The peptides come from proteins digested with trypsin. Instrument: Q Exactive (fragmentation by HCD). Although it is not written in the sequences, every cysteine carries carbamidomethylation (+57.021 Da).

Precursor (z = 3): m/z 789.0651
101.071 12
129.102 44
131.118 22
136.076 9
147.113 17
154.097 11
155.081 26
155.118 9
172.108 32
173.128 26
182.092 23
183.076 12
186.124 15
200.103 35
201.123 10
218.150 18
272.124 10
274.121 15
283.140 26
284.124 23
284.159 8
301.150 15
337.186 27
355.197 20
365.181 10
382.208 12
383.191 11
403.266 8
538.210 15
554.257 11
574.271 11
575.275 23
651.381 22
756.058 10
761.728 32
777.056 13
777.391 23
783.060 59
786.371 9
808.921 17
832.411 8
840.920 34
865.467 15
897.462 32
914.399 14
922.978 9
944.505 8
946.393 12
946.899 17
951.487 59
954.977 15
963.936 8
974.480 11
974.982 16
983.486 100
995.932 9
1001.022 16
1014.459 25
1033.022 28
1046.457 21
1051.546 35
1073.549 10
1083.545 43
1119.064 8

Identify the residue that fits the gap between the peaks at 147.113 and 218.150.
Subtraction gives 71.037, which matches the residue mass of alanine (A) (71.037).

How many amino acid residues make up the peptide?
It has 22 residues.

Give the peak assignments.
101.071 (a1); 129.102 (y1-H2O); 147.113 (y1); 155.081 (int PG); 172.108 (a2); 182.092 (b2-H2O); 183.076 (b2-NH3); 186.124 (int GK); 200.103 (b2); 201.123 (y2-NH3); 218.150 (y2); 272.124 (int VGD); 283.140 (b3-H2O); 284.124 (b3-NH3); 301.150 (b3); 382.208 (b4-H2O); 383.191 (b4-NH3); 403.266 (y4); 554.257 (b6-H2O); 651.381 (y6); 783.060 (p-H2O+++); 808.921 (y15-CH4SO++); 832.411 (y15-NH3++); 840.920 (y15++); 865.467 (y16-CH4SO++); 897.462 (y16++); 922.978 (y17-CH4SO++); 951.487 (y18-CH4SO++); 954.977 (y17++); 974.480 (y18-H2O++); 974.982 (y18-NH3++); 983.486 (y18++); 1001.022 (y19-CH4SO++); 1033.022 (y19++); 1083.545 (y10); 1119.064 (y21++)

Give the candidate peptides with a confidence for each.
QATVGDINTERPGM[Oxidation]LDFTGKAK
Confidence: good
Close rivals: n/a